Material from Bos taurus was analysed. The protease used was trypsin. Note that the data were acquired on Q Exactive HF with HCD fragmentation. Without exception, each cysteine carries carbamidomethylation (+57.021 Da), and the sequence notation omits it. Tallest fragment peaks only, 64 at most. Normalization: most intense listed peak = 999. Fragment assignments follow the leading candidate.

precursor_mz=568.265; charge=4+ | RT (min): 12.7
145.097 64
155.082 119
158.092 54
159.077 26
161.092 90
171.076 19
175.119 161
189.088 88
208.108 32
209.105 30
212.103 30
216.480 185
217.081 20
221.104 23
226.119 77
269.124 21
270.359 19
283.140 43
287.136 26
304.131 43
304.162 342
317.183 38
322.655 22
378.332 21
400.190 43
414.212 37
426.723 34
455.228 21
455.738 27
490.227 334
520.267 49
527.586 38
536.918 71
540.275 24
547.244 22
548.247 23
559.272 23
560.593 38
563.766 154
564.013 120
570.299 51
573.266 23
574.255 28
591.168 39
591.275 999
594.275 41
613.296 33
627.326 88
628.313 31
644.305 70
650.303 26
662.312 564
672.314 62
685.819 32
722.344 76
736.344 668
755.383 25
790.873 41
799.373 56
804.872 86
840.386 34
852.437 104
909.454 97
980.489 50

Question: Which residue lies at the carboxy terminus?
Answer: That is arginine (R).

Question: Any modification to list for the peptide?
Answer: No, none to report.

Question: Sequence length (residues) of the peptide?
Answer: A total of 20 residues.

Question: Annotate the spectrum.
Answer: y1-NH3 (158.09); internal-TG (159.08); a2 (161.09); b2-H2O (171.08); y1 (175.12); b2 (189.09); internal-HA (209.11); internal-SE (217.08); y2-NH3 (287.14); y2 (304.16); y6-H2O²⁺ (322.66); y7²⁺ (400.19); y4 (490.23); b14³⁺ (536.92); b15³⁺ (560.59); parent-H2O⁴⁺ (563.77); parent-NH3⁴⁺ (564.01); y5-H2O (573.27); y5-NH3 (574.26); y5 (591.28); b10²⁺ (594.28); y6-H2O (644.31); y12²⁺ (650.30); y6 (662.31); b12²⁺ (672.31); b13²⁺ (736.34); y7 (799.37); b14²⁺ (804.87); b15²⁺ (840.39)

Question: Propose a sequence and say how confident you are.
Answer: TSEDEPRRSEGVQHATGEER
Probability correct: 0.99
Runners-up: n/a

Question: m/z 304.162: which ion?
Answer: It is y2 at m/z 304.162: the last 2 residues (ER), charge 1+.

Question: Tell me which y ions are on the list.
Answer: y1, y2, y4, y5, y6, y7 and y12.